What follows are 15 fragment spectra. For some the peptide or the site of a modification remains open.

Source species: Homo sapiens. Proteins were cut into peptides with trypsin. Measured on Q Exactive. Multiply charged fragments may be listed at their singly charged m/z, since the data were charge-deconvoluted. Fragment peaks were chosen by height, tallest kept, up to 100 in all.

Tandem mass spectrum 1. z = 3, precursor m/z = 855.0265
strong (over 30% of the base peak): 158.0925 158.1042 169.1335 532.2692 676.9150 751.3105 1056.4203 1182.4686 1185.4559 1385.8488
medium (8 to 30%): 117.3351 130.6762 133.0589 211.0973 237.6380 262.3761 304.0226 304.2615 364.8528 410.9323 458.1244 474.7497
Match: SPLGFYC[+57.0215]DQNPVESSMC[+57.0215]QSNSR
Est. probability: 0.60
Other contenders: something unlisted - 0.40
Fragment matches:
| m/z | ion |
|---|---|
| 158.0925 | y1-NH3 |
| 751.3105 | y6 |
| 1056.4203 | y9 |
| 1182.4686 | b10 |
| 1185.4559 | y10 |

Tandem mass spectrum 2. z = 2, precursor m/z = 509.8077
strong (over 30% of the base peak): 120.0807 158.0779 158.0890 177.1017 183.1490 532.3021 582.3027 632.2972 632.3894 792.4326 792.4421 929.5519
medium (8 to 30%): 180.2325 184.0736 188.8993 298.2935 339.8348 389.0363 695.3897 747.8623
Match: LLPLYFPR
Est. probability: 0.90
Other contenders: nothing close
Calculated monoisotopic mass: 1017.6011 Da
Fragment matches:
| m/z | ion |
|---|---|
| 120.0807 | immonium F |
| 582.3027 | y4 |
| 695.3897 | y5 |
| 792.4421 | y6 |

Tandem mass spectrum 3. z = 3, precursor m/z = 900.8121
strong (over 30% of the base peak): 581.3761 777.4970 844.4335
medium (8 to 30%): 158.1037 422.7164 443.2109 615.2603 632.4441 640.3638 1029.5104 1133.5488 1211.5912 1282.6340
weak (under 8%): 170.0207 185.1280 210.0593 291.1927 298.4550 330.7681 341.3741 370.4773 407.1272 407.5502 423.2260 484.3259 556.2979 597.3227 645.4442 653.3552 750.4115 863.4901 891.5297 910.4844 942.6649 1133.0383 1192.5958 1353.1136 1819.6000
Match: IAEELPKEPQGIIAC[+57.0215]C[+57.0215]NPVPPLVR
Est. probability: 0.90
Other contenders: nothing close
Calculated monoisotopic mass: 2699.4139 Da
Fragment matches:
| m/z | ion |
|---|---|
| 185.1280 | b2 |
| 291.1927 | y5++ |
| 443.2109 | b4 |
| 484.3259 | y4 |
| 556.2979 | b5 |
| 581.3761 | y5 |
| 653.3552 | b6 |
| 777.4970 | y7 |
| 891.5297 | y8 |
| 910.4844 | b8 |
| 1211.5912 | y10 |
| 1282.6340 | y11 |

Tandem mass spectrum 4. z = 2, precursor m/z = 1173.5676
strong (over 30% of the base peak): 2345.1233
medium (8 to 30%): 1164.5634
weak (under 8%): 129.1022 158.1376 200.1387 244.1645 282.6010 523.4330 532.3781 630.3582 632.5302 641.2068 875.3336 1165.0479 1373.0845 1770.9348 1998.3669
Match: EAMEDGEIDGNKVTLDWAKPK
Est. probability: 0.60
Other contenders: something unlisted - 0.40
Fragment matches:
| m/z | ion |
|---|---|
| 129.1022 | y1-H2O |
| 244.1645 | y2 |
| 875.3336 | b8 |
| 1164.5634 | p-H2O++ |
| 1165.0479 | p-NH3++ |
| 1770.9348 | y16 |

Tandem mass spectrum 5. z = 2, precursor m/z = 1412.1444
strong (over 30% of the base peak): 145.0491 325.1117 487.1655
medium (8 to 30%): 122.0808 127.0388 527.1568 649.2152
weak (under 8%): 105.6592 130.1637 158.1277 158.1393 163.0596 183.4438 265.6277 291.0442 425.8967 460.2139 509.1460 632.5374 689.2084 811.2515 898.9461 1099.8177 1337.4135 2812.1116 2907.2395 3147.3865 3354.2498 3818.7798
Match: no peptide assigned

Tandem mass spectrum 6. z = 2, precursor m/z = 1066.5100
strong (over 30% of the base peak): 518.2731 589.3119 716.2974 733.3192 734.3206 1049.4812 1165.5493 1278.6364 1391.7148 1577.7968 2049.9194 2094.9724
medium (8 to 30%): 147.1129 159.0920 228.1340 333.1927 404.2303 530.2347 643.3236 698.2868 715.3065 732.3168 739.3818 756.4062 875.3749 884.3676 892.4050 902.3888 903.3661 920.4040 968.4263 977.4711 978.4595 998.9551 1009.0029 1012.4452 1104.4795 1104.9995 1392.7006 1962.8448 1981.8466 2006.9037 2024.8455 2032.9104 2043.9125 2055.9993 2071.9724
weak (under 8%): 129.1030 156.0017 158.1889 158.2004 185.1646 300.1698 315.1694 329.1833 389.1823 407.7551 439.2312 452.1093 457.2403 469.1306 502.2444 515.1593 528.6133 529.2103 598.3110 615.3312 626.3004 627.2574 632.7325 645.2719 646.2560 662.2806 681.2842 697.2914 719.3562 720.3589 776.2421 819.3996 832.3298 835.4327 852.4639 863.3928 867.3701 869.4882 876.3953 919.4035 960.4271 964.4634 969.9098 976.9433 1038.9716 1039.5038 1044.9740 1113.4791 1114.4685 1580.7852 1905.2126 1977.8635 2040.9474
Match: unidentified

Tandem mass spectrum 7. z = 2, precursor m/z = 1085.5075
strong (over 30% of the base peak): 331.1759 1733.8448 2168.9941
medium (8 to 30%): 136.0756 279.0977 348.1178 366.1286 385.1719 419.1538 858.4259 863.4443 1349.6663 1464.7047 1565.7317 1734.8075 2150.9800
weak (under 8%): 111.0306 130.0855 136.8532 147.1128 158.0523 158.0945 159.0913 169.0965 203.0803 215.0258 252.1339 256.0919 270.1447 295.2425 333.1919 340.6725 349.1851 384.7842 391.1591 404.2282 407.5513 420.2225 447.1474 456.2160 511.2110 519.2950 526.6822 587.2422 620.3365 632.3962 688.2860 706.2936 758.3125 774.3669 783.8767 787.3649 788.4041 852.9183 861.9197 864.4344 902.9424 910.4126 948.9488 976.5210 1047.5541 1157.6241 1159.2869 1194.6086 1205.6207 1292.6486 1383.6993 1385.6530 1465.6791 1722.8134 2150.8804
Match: no reliable match

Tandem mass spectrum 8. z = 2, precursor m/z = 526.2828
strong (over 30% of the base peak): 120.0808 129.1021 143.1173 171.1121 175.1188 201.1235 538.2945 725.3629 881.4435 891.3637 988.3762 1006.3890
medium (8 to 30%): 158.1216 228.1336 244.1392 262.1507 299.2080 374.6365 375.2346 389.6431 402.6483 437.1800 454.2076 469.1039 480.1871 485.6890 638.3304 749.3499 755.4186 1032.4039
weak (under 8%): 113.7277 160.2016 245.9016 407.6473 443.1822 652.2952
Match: GLGVSALC[+57.0215]FK
Est. probability: 0.85
Other contenders: something unlisted - 0.15
Calculated monoisotopic mass: 1050.5532 Da
Fragment matches:
| m/z | ion |
|---|---|
| 120.0808 | immonium F |
| 129.1021 | y1-H2O |
| 143.1173 | a2 |
| 171.1121 | b2 |
| 228.1336 | b3 |
| 437.1800 | y3-NH3 |
| 454.2076 | y3 |
| 638.3304 | y5 |
| 725.3629 | y6 |
| 881.4435 | y8 |

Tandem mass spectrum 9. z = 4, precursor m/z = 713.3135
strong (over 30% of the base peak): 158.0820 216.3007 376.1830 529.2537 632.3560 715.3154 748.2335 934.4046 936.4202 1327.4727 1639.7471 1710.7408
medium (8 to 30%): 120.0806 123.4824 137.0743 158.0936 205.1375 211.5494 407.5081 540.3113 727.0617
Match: MMYGVSPWGDSPIDFEDSAHVPC[+57.0215]PR
Est. probability: 0.60
Other contenders: something unlisted - 0.40
Fragment matches:
| m/z | ion |
|---|---|
| 120.0806 | immonium F |
| 158.0936 | y1-NH3 |
| 529.2537 | y4 |
| 715.3154 | y12++ |
| 934.4046 | b8-H2O |
| 1639.7471 | y14 |

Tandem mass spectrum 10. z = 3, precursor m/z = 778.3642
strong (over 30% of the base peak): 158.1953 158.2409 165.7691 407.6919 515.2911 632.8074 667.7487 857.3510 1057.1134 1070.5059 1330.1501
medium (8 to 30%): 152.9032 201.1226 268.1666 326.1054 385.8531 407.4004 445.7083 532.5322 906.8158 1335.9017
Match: VTFSEDDEIINPEDVDPSVGR
Est. probability: 0.60
Other contenders: something unlisted - 0.40
Fragment matches:
| m/z | ion |
|---|---|
| 201.1226 | b2 |
| 515.2911 | y5 |
| 1070.5059 | y10 |

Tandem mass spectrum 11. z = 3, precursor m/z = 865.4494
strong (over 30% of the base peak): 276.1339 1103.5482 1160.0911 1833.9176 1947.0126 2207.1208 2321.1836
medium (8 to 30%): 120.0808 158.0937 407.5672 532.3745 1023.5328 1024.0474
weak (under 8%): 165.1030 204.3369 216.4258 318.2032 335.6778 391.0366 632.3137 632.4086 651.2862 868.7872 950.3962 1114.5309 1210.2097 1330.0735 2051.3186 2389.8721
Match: FQLC[+57.0215]VLGQNAQTMAYNITPLRR
Est. probability: 0.60
Other contenders: something unlisted - 0.40
Fragment matches:
| m/z | ion |
|---|---|
| 120.0808 | immonium F |
| 158.0937 | y1-NH3 |
| 276.1339 | b2 |
| 1023.5328 | y18++ |
| 1103.5482 | y19++ |
| 1114.5309 | b10-NH3 |
| 1160.0911 | y20++ |
| 1833.9176 | y16 |
| 1947.0126 | y17 |

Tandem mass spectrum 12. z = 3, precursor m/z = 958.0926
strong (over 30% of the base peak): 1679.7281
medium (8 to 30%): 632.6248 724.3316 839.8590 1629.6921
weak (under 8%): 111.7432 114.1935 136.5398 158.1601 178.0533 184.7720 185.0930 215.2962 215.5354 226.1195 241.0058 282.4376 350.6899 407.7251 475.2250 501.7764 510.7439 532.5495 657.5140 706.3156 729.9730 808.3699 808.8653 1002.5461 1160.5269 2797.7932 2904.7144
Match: QSHAASAAPQASSPPDYTM[+15.9949]AWAEYYR
Est. probability: 0.60
Other contenders: something unlisted - 0.40
Fragment matches:
| m/z | ion |
|---|---|
| 475.2250 | b10++ |
| 510.7439 | b11++ |
| 706.3156 | b8-H2O |
| 724.3316 | b8 |
| 839.8590 | y13++ |

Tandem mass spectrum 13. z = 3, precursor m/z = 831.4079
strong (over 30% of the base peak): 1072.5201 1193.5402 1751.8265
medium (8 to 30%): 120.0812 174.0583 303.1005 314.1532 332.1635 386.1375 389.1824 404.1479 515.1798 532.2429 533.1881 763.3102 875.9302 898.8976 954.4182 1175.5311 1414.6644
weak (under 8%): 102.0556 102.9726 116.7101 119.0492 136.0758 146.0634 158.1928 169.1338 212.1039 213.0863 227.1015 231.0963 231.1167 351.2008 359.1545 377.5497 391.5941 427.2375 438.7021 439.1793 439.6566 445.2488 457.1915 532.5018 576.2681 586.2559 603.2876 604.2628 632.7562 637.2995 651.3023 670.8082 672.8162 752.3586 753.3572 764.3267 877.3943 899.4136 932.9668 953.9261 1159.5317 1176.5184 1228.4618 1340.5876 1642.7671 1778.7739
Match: not identified

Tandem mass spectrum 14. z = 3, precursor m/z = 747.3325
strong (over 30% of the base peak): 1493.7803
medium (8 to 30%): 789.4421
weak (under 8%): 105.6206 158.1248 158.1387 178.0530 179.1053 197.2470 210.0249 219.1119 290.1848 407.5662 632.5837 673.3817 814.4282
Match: AFVEDSEDEDGAGEGGSSLLQK
Est. probability: 0.60
Other contenders: something unlisted - 0.40
Fragment matches:
| m/z | ion |
|---|---|
| 219.1119 | b2 |
| 290.1848 | a3 |
| 789.4421 | y8 |

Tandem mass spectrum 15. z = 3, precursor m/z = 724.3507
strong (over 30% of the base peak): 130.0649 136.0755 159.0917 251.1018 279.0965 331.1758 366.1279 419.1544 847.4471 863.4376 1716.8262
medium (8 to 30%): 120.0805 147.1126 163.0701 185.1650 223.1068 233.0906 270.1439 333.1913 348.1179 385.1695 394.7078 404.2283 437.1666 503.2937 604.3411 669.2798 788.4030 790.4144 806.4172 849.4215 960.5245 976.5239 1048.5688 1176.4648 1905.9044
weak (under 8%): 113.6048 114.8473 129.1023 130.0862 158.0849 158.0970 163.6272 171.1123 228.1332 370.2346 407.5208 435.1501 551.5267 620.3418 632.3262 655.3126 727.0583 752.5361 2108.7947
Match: KKM[+15.9949]PMENENHQVFSNPPK
Est. probability: 0.35
Other contenders: KKMPM[+15.9949]ENENHQVFSNPPK - 0.05; something unlisted - 0.60
The doubt is over which residue is modified.
Fragment matches for the leading candidate:
| m/z | ion |
|---|---|
| 120.0805 | immonium F |
| 129.1023 | b2++ |
| 130.0862 | y1-NH3 |
| 147.1126 | y1 |
| 171.1123 | y3++ |
| 228.1332 | y4++ |
| 404.2283 | b3 |
| 632.3262 | b5 |